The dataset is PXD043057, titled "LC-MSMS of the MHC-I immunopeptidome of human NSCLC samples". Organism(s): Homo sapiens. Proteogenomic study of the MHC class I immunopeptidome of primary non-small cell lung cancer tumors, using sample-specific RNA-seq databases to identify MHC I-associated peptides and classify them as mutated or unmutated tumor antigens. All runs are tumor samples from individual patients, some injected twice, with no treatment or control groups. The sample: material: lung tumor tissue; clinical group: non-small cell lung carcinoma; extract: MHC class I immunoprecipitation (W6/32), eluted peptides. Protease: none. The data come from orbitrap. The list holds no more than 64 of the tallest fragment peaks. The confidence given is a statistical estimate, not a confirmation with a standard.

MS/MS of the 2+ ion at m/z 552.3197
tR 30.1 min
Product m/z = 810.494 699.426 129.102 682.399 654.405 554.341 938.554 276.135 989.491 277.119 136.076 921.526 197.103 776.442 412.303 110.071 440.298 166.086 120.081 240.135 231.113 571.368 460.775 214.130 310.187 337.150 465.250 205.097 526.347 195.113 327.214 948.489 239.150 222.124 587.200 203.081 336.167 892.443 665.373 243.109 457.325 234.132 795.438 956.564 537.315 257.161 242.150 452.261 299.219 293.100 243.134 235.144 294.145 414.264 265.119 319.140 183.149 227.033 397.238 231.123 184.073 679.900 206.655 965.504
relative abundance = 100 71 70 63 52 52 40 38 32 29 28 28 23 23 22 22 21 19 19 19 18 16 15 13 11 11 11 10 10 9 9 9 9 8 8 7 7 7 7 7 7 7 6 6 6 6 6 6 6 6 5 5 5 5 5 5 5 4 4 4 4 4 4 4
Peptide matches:
1. GRIINQKQF (prob. 0.99)
Modified residues: none
Formula: C49H82N16O13
Monoisotopic mass: 1102.6247 Da
Share of listed intensity explained: 55%
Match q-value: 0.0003
Protein match: Aldehyde dehydrogenase family 3 member B1 (ALDH3B1, P43353)
Residues: 283-291
Protein's organism: Homo sapiens
Stretches of unproven order: G1-R2
Peak assignments: [(120.081, "immonium F"), (166.086, "y1"), (197.103, "b2-NH3"), (214.130, "b2"), (243.109, "int NQ"), (257.161, "int QK"), (276.135, "y2-H2O"), (277.119, "y2-NH3"), (294.145, "y2"), (299.219, "a3"), (310.187, "b3-NH3"), (327.214, "b3"), (397.238, "b7-NH3++"), (412.303, "a4"), (440.298, "b4"), (460.775, "b8-H2O++"), (526.347, "a5"), (537.315, "b5-NH3"), (554.341, "b5"), (654.405, "a6"), (665.373, "b6-NH3"), (682.399, "b6"), (810.494, "b7"), (921.526, "b8-NH3"), (938.554, "b8")]